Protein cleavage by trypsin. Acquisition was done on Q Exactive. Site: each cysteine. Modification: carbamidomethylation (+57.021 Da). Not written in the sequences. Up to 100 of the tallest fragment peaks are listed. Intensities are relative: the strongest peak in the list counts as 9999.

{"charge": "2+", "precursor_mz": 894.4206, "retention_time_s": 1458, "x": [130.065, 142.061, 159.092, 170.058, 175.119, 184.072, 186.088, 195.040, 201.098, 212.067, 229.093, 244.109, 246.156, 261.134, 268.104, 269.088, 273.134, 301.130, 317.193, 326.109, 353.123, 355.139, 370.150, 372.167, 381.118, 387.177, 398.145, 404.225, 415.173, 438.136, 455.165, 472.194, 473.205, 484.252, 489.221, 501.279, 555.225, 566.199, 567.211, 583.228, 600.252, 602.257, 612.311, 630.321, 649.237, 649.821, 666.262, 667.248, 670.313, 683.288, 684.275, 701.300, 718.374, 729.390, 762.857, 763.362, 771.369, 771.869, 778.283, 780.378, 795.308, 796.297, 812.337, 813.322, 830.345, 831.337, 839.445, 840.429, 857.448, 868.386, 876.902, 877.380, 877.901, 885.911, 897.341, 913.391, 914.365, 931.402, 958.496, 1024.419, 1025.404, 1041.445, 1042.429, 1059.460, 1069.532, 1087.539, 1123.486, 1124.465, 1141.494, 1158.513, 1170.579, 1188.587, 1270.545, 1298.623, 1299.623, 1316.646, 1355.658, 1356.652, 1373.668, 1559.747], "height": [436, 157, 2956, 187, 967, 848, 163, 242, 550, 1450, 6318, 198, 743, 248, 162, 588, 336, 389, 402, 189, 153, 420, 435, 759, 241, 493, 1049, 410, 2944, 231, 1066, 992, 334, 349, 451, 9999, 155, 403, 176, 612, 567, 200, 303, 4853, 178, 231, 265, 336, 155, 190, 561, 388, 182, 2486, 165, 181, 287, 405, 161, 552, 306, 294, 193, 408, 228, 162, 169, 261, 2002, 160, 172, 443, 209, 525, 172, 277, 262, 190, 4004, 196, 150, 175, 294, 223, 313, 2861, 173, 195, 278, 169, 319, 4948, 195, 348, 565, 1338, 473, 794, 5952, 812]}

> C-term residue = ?
Arginine (R)

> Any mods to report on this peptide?
No, nothing to report.

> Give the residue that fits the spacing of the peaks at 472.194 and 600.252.
It works out to 128.058, which fits glutamine (Q) (residue mass 128.059).

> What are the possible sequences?
NNWGQTETQVEPSAAR
Est. probability: 0.99

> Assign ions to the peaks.
y5 = 501.279, b2 = 229.093, y13 = 1373.668, y11 = 1188.587, y6 = 630.321, y9 = 958.496, Imm-W = 159.092, b3 = 415.173, y10 = 1087.539, y7 = 729.390, y8 = 857.448, b2-NH3 = 212.067, y12 = 1316.646, b4-NH3 = 455.165, b3-NH3 = 398.145, b4 = 472.194, y1 = 175.119, y14 = 1559.747, y13-NH3 = 1356.652, int WGQ = 372.167, y2 = 246.156, b5-NH3 = 583.228, b5 = 600.252, y12-NH3 = 1299.623, b6-NH3 = 684.275, y14^2 = 780.378, a2 = 201.098, p-NH3^2 = 885.911, a3 = 387.177, y13-H2O = 1355.658, y4 = 404.225, b7-NH3 = 813.322, y14-NH3^2 = 771.869, y3 = 317.193, int NW = 301.130, b6 = 701.300, y5-NH3 = 484.252, y12-H2O = 1298.623, int NW-CO = 273.134, b4+i = 473.205, y11-H2O = 1170.579, y10-H2O = 1069.532, y6-H2O = 612.311, b9-NH3 = 1042.429, y14-H2O^2 = 771.369, b10-NH3 = 1141.494, b8-NH3 = 914.365, y8-NH3 = 840.429, y12-H2O^2 = 649.821, b7 = 830.345, int WG = 244.109, b11-NH3 = 1270.545, b7-H2O = 812.337, b6-H2O = 683.288, b9-H2O = 1041.445, y8-H2O = 839.445, b10 = 1158.513, int GQ = 186.088, b7+i = 831.337

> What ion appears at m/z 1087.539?
The ion y10 accounts for m/z 1087.539: the last 10 residues (ETQVEPSAAR), charge 1+.

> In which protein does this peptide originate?
ATP-dependent protease ATPase subunit HslU (hslU, Q7MYC1), residues 141 to 156.

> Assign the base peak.
You are looking at y5 at m/z 501.279, which corresponds to the last 5 residues (PSAAR), charge 1+.